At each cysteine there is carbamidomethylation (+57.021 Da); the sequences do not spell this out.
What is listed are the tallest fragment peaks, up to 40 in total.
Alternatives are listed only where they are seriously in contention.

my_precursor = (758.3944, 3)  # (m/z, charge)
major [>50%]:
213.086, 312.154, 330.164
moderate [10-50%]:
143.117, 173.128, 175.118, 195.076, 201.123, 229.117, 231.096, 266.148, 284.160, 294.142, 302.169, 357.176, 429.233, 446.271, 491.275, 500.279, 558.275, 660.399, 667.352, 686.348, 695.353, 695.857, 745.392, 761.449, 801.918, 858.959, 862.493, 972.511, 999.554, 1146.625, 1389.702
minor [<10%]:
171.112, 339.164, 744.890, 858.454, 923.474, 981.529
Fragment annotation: {"143.117": "LG-CO internal", "171.112": "LG internal", "173.128": "TV-CO internal", "175.118": "y1", "201.123": "TV internal", "213.086": "b2-H2O", "229.117": "VE internal", "231.096": "b2", "302.169": "a3", "312.154": "b3-H2O", "330.164": "b3", "339.164": "ELN-H2O internal", "357.176": "ELN internal", "429.233": "b4", "446.271": "y4", "491.275": "y9-H2O++", "500.279": "y9++", "558.275": "b5", "660.399": "y6", "686.348": "y13-H2O++", "695.353": "y13++", "695.857": "y13++ 13C", "744.890": "y14++", "745.392": "y14++ 13C", "761.449": "y7", "801.918": "y15++", "858.454": "y16++", "858.959": "y16++ 13C", "862.493": "y8", "923.474": "b9-H2O", "972.511": "y18++", "999.554": "y9", "1146.625": "y10", "1389.702": "y13"}
Assignment: (+42.01)-STVVELNVGGEFHTTTLGTLR, 99%
Chemical formula: C99H161N27O34
Mass error: -3.8 ppm
Cleavages seen: 14 of 20
Precursor neutral mass: 2272.161 Da
Residues whose order the peaks leave open: S1-T2, G9-E11, T16-L17, G18-L20

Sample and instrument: The sample is from Homo sapiens. Fragmentation type: HCD.